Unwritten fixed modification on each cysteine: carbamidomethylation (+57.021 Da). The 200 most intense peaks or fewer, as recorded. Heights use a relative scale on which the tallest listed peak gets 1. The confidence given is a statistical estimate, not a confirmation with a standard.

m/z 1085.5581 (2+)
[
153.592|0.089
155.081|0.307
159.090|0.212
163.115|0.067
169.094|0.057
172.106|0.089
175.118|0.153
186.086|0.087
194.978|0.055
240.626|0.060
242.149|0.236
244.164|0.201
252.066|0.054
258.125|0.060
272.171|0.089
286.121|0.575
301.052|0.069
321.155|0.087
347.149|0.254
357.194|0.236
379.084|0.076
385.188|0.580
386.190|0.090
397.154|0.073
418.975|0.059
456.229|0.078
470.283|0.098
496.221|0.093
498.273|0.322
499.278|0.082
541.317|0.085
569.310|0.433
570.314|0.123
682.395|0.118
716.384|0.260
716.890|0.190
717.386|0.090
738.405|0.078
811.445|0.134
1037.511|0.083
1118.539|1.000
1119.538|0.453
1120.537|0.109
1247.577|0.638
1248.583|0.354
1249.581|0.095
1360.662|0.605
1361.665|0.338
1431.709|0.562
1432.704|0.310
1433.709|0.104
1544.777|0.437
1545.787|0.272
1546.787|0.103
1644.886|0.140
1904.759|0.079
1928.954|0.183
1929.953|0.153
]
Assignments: 175.118 y1; 1118.539 y11; 1247.577 y12; 1360.662 y13; 1431.709 y14; 1544.777 y15; 1928.954 y19; 242.149 b2; 155.081 int PG; 286.121 int PGM; 385.188 int PGMV; 498.273 int PGMVL; 569.310 int PGMVLA; 386.190 int PGMV M+1; 499.278 int PGMVL M+1; 570.314 int PGMVLA M+1; 1119.538 y11 M+1; 1120.537 y11 M+2; 1248.583 y12 M+1; 1249.581 y12 M+2; 1361.665 y13 M+1; 1432.704 y14 M+1; 1433.709 y14 M+2; 1545.787 y15 M+1; 1546.787 y15 M+2; 1929.953 y19 M+1
Sequence: LQPGMVLAIEPMVNMGGSAVR (prob. 90%)
Elemental formula: C93H160N26O27S3; Theoretical neutral mass: 2169.1108 Da; Precursor mass error: -4.2 ppm; Explained intensity: 71%; From protein: Methionine aminopeptidase (map, A0A0K2G9K7); Residues: 192-212; Protein's organism: Nitrospira moscoviensis; Neutral mass: 2169.102 Da; Residues whose order the peaks leave open: L1-Q2, P3-V6, P11-V20

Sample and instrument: The sample analysed here came from Nitrospira moscoviensis. Experimental condition: run type: fraction series; strain: M-1; genome: NZ_CP011801.1; material: cells; medium: NOB mineral salts medium with nitrite; setting: membrane bioreactor, steady state; extract: soluble protein fraction, high pH reversed-phase fractionated; fraction: high pH fraction 8. Enzymatic digestion was performed using trypsin. Tandem mass spectra were obtained on Q Exactive.